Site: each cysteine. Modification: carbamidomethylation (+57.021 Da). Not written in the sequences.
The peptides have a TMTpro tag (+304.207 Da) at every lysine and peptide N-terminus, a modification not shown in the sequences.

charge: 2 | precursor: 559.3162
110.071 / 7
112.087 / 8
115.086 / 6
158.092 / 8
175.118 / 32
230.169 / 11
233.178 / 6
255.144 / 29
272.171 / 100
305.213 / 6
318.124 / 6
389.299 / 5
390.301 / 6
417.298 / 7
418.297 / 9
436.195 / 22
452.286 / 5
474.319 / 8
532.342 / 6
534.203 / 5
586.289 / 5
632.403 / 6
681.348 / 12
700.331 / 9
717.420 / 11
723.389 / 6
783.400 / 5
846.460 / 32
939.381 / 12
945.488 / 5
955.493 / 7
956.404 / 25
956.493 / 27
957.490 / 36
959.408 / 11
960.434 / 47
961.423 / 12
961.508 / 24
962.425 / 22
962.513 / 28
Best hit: LNGAGEPR
Confidence: confident
Modified residues: only the fixed ones; Chemical formula: C41[13C]7H81N13[15N]2O15; Precursor error: -3.0 ppm; Matched intensity: 41%; Bonds covered: 5 of 7; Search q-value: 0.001; Source protein: Plasma membrane calcium-transporting ATPase 2 (ATP2B2, Q01814); Protein positions: 639-646; Taxon: Homo sapiens; Observed mass: 1116.618 Da
Fragment annotation:
ion	m/z
R-NH3 immonium	112.087
y1-NH3	158.092
y1	175.118
y2-NH3	255.144
y2	272.171
intact tag	305.213
a1	390.301
b1	418.297
b2	532.342
y6	586.289
y7	700.331
b5	717.420
b6	846.460

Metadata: Origin (species): Homo sapiens. The sample: run type: fraction series; material: spinal cord tissue; extract: high-pH reversed-phase peptide fraction; fraction: 62. Proteins were proteolysed with trypsin. The measurements used Orbitrap Astral as the mass spectrometer and HCD for fragmentation.